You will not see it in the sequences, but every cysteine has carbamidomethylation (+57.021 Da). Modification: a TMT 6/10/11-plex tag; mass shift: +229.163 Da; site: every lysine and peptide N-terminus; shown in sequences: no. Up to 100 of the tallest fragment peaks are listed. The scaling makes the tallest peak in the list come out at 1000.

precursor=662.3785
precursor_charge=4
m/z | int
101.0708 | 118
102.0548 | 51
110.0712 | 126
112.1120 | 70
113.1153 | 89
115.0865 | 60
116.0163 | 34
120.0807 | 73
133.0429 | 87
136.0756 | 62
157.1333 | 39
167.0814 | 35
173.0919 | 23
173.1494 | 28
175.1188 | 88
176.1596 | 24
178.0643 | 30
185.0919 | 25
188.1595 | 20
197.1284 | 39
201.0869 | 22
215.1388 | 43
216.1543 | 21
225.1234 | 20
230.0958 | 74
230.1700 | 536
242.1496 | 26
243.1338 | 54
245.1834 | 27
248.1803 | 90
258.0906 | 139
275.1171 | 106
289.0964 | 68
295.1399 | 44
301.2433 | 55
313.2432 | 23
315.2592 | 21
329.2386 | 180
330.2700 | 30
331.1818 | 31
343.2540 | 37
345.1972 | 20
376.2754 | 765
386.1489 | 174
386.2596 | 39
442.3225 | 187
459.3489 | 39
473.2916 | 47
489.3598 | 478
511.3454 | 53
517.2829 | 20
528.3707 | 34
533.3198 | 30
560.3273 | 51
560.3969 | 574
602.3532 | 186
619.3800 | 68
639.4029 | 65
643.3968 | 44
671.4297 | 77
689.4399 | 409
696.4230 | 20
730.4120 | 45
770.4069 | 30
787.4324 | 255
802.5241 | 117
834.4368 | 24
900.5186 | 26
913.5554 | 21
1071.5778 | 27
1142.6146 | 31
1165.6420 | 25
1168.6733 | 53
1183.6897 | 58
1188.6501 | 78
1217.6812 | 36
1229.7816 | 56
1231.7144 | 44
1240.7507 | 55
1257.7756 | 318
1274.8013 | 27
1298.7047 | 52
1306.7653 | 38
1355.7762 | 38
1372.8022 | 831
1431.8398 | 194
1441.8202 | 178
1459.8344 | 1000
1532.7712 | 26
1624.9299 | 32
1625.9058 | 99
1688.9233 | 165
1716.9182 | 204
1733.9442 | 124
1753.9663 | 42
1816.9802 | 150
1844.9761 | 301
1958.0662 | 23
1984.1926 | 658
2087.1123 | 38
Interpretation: VLCQGLKDSPCQLEALK [99%]
Mods: only the fixed ones | Cleavages seen: 15 of 16 | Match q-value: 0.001 | Stretches of unproven order: P10-C11
Interpreted peaks: 1459.8344 (b9), 1372.8022 (b8), 376.2754 (y1), 560.3969 (y3), 230.1700 (intact tag), 489.3598 (y2), 689.4399 (y4), 1257.7756 (b7), 1844.9761 (b12), 787.4324 (b5), 1716.9182 (b11), 1431.8398 (a9), 442.3225 (b2), 602.3532 (b3), 329.2386 (b1), 1441.8202 (b9-H2O), 386.1489 (internal PCQ), 1688.9233 (a11), 1816.9802 (a12), 258.0906 (internal PC), 101.0708 (imm Q), 802.5241 (y5), 133.0429 (imm C(cam)), 671.4297 (y4-H2O), 230.0958 (internal PC-CO), 289.0964 (internal CQ), 1229.7816 (a7), 301.2433 (a1), 1240.7507 (b7-NH3), 243.1338 (internal LE), 102.0548 (imm E), 560.3273 (internal KDS), 473.2916 (internal KD), 730.4120 (b4), 643.3968 (internal GLKD), 215.1388 (internal LE-CO), 1355.7762 (b8-NH3), 2087.1123 (b14), 167.0814 (internal SP-H2O), 528.3707 (internal GLK), 770.4069 (b5-NH3), 245.1834 (y2++), 900.5186 (b6), 242.1496 (internal QL), 185.0919 (internal SP), 1958.0662 (b13), 173.0919 (internal EA-CO), 201.0869 (internal EA), 913.5554 (y6-NH3), 225.1234 (internal LE-H2O)

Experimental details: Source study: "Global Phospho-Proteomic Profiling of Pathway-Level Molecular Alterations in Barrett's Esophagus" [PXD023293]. The sample was prepared from Homo sapiens. Digestion was done with trypsin. The mass spectrometer used for acquisition was Q Exactive HF-X. Fragments with a clear isotope pattern were recalculated as singly charged ions.